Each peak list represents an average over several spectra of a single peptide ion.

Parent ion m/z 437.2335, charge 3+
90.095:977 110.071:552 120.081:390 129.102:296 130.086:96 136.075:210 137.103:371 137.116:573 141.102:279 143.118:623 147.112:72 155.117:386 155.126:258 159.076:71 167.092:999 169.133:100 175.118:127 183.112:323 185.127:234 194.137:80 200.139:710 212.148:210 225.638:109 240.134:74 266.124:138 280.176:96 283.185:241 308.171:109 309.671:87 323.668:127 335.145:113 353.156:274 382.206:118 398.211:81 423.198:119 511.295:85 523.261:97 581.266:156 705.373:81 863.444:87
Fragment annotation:
- 147.11: y1
- 863.44: b8
- 129.10: y1-H2O
- 130.09: y1-NH3
- 200.14: a2
- 110.07: immonium H
Best hit: NIGISAH(cam)ID(cam)AGK, probability 30% / (cam)-NIGISAH(cam)IDAGK, probability 25%
The peaks do not settle the modification site.

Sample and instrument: Taxonomy: Escherichia coli. How were the ions fragmented? By HCD.